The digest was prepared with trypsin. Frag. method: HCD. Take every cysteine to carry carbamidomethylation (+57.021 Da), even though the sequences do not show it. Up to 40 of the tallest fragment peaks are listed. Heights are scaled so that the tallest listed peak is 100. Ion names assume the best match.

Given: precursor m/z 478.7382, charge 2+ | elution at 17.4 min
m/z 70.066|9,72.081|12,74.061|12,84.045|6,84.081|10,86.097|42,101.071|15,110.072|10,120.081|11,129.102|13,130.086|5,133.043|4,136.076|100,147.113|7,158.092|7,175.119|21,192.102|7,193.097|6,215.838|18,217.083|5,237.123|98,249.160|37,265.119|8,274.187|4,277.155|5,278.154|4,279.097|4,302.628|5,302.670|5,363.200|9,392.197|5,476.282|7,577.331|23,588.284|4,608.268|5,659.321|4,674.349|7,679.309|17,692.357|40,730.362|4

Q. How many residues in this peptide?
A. The peptide has 8 residues.

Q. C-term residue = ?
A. Arginine (R).

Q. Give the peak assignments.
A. a1 (74.061), immonium L/I (86.097), immonium Y (136.076), y1-NH3 (158.092), y1 (175.119), int(DT) (217.083), a2 (237.123), b2 (265.119), int(YD) (279.097), y3 (363.200), y4 (476.282), y5 (577.331), y6-H2O (674.349), y6 (692.357)

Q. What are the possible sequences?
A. {"TYDTISTR": "confident"}

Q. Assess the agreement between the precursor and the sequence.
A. theoretical_mz=478.7378; error=+0.8 ppm.

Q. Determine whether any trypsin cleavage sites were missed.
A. No, none.

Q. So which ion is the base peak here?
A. The annotation at m/z 136.076 is immonium Y, which stands for the immonium ion of tyrosine.

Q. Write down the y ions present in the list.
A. y1, y3, y4, y5 and y6.